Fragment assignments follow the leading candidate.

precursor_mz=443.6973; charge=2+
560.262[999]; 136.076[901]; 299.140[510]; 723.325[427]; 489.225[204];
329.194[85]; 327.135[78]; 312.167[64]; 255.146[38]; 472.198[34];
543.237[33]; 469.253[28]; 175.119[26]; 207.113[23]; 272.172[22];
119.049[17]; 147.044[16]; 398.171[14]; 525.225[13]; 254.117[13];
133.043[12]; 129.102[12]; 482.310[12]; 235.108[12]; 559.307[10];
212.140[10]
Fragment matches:
m/z 175.119: y1
m/z 272.172: y2
m/z 329.194: y3
m/z 489.225: y4
m/z 560.262: y5
m/z 723.325: y6
m/z 327.135: b2
m/z 398.171: b3
m/z 255.146: y2-NH3
m/z 312.167: y3-NH3
m/z 472.198: y4-NH3
m/z 543.237: y5-NH3
m/z 299.140: a2
m/z 207.113: internal-YA-CO
m/z 235.108: internal-YA
m/z 133.043: imm C(cam)
m/z 136.076: imm Y
Candidates, best first: {"YYAC(cam)GPR": 0.99}
Formula: C39H55N11O11S | Matched intensity: 96% | Bonds covered: 6 of 6 | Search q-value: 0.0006 | Order not shown by the fragments: none

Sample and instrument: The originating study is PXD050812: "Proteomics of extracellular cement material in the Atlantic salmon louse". The sample material stems from Lepeophtheirus salmonis. Conditions of this sample: material: cement (egg string material); time: adult female; extract: SDS-PAGE gel band at 100 kDa. Enzyme: trypsin. Instrument = Orbitrap Eclipse; fragmentation = HCD.